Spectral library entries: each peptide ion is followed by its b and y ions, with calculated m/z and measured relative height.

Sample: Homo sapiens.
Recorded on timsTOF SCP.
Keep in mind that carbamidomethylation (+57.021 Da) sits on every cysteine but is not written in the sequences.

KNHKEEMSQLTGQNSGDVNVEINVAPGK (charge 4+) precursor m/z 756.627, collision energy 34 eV
301.187 <72> "y3"
372.224 <53> "y4"
383.696 <54> "b6++"
471.293 <33> "y5"
508.299 <12> "b4"
556.761 <46> "b9++"
585.336 <100> "y6"
613.303 <39> "b10++"
663.827 <58> "b11++"
698.420 <56> "y7"
756.367 <54> "b13++"
813.389 <40> "b14++"
827.462 <42> "y8"
926.531 <27> "y9"
942.929 <47> "b17++"
992.463 <42> "b18++"
1040.573 <10> "y10"
1049.484 <39> "b19++"
1099.019 <40> "b20++"
1139.642 <30> "y11"

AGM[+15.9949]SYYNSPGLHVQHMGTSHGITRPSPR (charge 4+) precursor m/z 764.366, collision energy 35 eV
363.133 <53> "b4"
526.197 <100> "b5"
761.343 <54> "b14++"
803.303 <41> "b7"
1083.061 <24> "y20++"

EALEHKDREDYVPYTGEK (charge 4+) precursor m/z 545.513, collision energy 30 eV
276.155 <46> "y2"
333.177 <59> "y3"
347.674 <59> "y6++"
397.208 <46> "y7++"
434.225 <100> "y4"
580.273 <48> "b5"
597.288 <42> "y5"
612.286 <59> "b10++"
693.818 <84> "b11++"
694.341 <50> "y6"
708.367 <53> "b6"
743.352 <45> "b12++"

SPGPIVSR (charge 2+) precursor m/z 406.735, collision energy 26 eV
262.151 <35> "y2"
361.219 <33> "y3"
452.250 <34> "b5"
474.303 <88> "y4"
551.319 <44> "b6"
571.356 <79> "y5"
628.378 <100> "y6"
638.351 <13> "b7"
725.430 <47> "y7"

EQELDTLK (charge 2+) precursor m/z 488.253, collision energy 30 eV
258.108 <54> "b2"
260.197 <36> "y2"
361.245 <86> "y3"
476.271 <67> "y4"
500.235 <42> "b4"
589.356 <100> "y5"
718.398 <72> "y6"
829.394 <23> "b7"
846.457 <34> "y7"

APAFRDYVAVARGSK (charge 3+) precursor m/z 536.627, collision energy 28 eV
291.166 <55> "y3"
344.709 <63> "y7++"
411.201 <86> "b7++"
460.735 <46> "b8++"
475.775 <99> "y9++"
518.305 <100> "y5"
611.339 <63> "y11++"
617.373 <60> "y6"
658.331 <50> "b6"
659.357 <59> "b12++"
684.873 <73> "y12++"
688.410 <51> "y7"
720.391 <50> "y13++"
731.383 <93> "b14++"
768.918 <52> "y14++"
787.478 <15> "y8"
821.394 <69> "b7"
920.462 <52> "b8"
991.500 <21> "b9"

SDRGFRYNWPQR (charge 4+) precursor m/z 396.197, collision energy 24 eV
303.178 <32> "y2"
360.183 <33> "b6++"
400.230 <64> "y3"
498.736 <100> "b8++"
586.310 <27> "y4"
591.776 <32> "b9++"
704.331 <23> "b11++"
719.358 <18> "b6"

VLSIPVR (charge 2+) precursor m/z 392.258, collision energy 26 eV
213.160 <21> "b2"
274.187 <15> "y2"
371.240 <23> "y3"
484.324 <100> "y4"
684.440 <66> "y6"

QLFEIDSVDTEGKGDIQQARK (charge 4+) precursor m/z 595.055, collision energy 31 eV
502.310 <84> "y4"
723.371 <100> "y13++"
743.452 <59> "y6"
746.372 <42> "b6"
760.367 <61> "b14++"
772.905 <70> "y14++"
816.421 <64> "y15++"
915.501 <72> "y8"
930.477 <41> "y17++"
932.472 <65> "b8"